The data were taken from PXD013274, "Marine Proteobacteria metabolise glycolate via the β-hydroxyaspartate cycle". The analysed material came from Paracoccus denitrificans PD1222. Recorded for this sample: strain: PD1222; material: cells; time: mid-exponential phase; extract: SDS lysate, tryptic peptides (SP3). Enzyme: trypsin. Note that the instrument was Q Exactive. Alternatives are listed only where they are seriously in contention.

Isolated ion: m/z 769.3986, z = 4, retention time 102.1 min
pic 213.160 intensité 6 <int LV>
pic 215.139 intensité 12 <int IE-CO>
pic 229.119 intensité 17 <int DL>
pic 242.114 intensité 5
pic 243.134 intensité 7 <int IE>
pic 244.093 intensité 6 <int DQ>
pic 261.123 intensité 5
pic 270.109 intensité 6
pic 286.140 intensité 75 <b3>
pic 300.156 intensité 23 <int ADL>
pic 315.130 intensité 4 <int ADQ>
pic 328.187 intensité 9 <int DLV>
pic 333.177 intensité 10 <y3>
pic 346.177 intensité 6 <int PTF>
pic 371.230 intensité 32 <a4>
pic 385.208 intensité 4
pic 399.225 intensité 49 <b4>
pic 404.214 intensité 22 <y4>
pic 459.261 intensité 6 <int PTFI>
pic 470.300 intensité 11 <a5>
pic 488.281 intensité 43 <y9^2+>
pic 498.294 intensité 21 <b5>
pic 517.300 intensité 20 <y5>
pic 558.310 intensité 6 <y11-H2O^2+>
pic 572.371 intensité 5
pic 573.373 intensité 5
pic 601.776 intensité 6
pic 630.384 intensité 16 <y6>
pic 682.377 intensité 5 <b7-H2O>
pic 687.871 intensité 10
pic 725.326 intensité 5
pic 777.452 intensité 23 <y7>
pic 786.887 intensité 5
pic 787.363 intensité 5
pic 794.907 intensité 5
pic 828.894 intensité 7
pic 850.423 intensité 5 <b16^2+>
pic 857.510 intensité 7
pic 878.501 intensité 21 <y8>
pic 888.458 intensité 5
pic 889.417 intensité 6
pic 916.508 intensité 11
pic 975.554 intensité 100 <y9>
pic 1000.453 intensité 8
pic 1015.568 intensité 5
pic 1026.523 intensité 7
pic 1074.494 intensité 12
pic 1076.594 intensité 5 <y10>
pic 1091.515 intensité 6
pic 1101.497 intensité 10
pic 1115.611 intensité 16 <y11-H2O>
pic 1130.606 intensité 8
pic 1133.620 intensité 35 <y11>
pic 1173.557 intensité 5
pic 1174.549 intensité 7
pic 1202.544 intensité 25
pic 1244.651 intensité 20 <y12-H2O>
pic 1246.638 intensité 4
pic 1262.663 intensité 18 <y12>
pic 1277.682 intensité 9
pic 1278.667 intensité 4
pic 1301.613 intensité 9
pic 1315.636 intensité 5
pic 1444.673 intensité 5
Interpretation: VADLVTTFQTHATADQIEGTPTFIIAGEK
Confidence: very high, 99%
Modifications: none
Chemical formula: C137H216N34O46
Theoretical neutral mass: 3073.5608 Da
From protein: DSBA oxidoreductase (Pden_2095, A1B3U3)
Position in protein: 171-199
Species: Paracoccus denitrificans
Order taken from the database: V1-D3, T6-Q16, G27-K29